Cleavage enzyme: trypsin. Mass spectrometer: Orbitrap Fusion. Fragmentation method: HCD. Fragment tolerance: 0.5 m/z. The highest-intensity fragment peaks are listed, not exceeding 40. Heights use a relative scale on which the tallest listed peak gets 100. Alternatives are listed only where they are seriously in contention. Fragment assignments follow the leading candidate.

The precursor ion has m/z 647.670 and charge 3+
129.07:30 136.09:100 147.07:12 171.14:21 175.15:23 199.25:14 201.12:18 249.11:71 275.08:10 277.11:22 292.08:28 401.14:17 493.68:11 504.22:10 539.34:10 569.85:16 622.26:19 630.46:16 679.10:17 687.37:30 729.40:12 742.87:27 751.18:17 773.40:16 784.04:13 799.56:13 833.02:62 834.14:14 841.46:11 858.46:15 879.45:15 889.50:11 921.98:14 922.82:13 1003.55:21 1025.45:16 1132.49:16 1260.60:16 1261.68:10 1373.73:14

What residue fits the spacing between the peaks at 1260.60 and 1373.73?
The residue mass of leucine or isoleucine (L/I) is 113.08, which matches the gap of 113.13.

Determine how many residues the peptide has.
Peptide length = 15 residues.

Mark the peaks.
immonium Y at 136.09, a2 at 249.11, y13++ at 833.02, y11++ at 687.37, y12-NH3++ or y12-H2O++ at 742.87, y1 at 175.15, b2 at 277.11, y8 at 1003.55, y10-NH3++ or y10-H2O++ at 622.26, y3++ at 201.12, y3 at 401.14, y12++ at 751.18, y9 at 1132.49, y10 at 1260.60, y6 at 773.40, y11 at 1373.73, y14++ at 889.50, y8-NH3++ or y8-H2O++ at 493.68, y10 isotope at 1261.68

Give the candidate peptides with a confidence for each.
{"YLYQLQETEKEDLIR": "very high"}

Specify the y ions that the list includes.
y1, y3, y6, y8, y9, y10, y11, y12, y13 and y14.

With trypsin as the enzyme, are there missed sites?
1 missed, following K10.

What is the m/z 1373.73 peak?
The signal at m/z 1373.73 is annotated y11: the last 11 residues (LQETEKEDLIR), charge 1+.

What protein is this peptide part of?
U5 small nuclear ribonucleoprotein 200 kDa helicase (snrnp200.L, A0A8J1MMC2), residues 359 to 373; it is shared, with other genes numbering 2.